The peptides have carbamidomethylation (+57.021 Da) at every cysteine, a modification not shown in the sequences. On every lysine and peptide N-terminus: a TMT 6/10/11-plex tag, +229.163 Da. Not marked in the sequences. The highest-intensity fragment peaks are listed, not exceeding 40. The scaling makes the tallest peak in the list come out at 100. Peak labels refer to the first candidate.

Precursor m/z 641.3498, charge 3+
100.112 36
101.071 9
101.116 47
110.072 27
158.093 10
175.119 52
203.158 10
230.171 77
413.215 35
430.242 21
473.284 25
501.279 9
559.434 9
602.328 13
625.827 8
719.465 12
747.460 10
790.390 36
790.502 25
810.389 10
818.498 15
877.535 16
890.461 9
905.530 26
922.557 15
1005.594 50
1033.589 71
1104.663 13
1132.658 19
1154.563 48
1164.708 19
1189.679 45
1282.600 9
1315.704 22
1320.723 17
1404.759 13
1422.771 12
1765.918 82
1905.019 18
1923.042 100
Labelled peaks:
175.119 y1 +R
430.242 y4 +PGT
501.279 y5 +A
602.328 y6 +T
790.390 y8 +GM
747.460 b2 +KC
818.498 b3 +A
905.530 b4 +S
1033.589 b5 +Q
1132.658 b6 +V
1189.679 b7 +G
1320.723 b8 +M
158.093 y1-17
413.215 y4-17
559.434 a1
719.465 a2
790.502 a3
877.535 a4
1005.594 a5
1104.663 a6
101.071 Q immonium
230.171 cleaved tag
Likeliest peptide: KCASQVGMTAPGTR
Chance of being right: 99%
Chemical formula: C74[13C]8H142N22[15N]2O24S2 | Calculated mass: 1921.0279 Da | Intensity explained: 54% | Protein's organism: Homo sapiens | Peptide ends: one end was not made by the enzyme | Order not fixed by the main ion series: K1-C2, P11-T13

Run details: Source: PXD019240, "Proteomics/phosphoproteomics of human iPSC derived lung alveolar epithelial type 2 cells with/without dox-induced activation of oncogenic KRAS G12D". Taxonomy: Homo sapiens. Digestion of the proteins employed trypsin. Mass spectrometer used: Q Exactive HF-X. Note that fragments of known charge are reported as if singly charged.